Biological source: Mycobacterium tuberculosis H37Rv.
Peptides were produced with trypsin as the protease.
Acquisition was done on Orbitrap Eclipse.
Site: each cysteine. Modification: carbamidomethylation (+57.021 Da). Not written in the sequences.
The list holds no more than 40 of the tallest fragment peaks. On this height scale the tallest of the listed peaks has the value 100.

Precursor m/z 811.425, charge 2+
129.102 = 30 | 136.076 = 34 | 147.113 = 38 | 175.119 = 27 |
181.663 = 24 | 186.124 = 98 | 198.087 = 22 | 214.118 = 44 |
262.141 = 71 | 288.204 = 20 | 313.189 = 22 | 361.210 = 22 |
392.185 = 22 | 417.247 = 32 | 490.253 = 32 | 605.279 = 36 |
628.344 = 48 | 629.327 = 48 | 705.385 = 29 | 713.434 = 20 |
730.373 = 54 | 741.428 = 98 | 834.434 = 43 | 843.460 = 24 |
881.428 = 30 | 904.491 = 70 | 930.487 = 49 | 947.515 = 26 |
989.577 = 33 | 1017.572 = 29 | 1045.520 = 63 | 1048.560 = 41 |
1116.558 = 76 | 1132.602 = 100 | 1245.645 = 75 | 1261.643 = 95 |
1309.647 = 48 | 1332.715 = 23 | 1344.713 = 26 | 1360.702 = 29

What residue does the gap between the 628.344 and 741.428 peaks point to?
Delta = 113.084; match: leucine or isoleucine (L/I) (residue mass 113.084).

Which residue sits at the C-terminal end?
It is lysine (K).

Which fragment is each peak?
147.11	y1 +K
262.14	y2 +D
361.21	y3 +V
490.25	y4 +E
605.28	y5 +D
881.43	y7 +YI
628.34	b6
741.43	b7 +I
904.49	b8 +Y
1017.57	b9 +I
1132.60	b10 +D
1261.64	b11 +E
1360.70	b12 +V
129.10	y1-H2O
713.43	a7
989.58	a9
1332.72	a12
392.19	int(YID)
136.08	imm Y

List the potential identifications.
  RAETGIIYIDEVDK, probability 99%
Probably mixed in: NVVGGM[Oxidation]TLEQTLTSR, charge 2, m/z 811.42; its peaks: y1 175.12, b2 214.12, b3 313.19, y7 834.43, y8 947.52, y9 1048.56, y12 1309.65